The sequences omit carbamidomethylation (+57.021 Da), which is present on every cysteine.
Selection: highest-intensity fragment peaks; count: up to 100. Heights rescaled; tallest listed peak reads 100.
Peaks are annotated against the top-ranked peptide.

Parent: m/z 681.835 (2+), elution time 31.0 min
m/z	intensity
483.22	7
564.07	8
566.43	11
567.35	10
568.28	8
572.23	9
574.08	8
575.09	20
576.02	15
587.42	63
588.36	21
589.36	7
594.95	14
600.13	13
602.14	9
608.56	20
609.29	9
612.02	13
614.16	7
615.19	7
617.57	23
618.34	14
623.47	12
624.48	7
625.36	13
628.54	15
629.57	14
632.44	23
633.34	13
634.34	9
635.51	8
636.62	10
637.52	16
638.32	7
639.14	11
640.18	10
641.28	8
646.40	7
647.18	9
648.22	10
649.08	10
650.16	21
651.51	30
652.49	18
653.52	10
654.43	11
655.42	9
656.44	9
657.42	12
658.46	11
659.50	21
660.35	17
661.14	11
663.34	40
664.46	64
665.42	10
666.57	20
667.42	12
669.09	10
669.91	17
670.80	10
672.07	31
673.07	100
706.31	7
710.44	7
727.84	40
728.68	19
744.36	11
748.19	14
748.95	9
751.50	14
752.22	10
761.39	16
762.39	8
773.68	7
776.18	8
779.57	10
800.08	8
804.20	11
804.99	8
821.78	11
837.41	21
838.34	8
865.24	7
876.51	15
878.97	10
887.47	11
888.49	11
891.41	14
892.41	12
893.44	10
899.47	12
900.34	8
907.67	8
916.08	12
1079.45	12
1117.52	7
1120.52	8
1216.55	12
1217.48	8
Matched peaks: b5 602.14; prec-H2O(2+) 673.07; y5 761.39; y5 iso1 762.39; y6 876.51; b8 1079.45; b9 1216.55; b9 iso1 1217.48
Shortlist: {"VNCLDKYWHK": "99%"}
Cleavages seen: 4 of 9; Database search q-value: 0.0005; Neutral mass: 1361.655 Da; Residues whose order the peaks leave open: V1-L4, K6-W8

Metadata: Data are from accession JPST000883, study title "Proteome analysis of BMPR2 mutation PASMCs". Sampled organism(s): Mus musculus. Conditions of this sample: material: pulmonary artery smooth muscle cells; genotype: BMPR2 mutant, PERK conditional knockout; treatment: hypoxia. enzyme=trypsin. Instrument of acquisition: Orbitrap Fusion ETD. Fragments were measured at unit resolution, so match them within 0.5 m/z.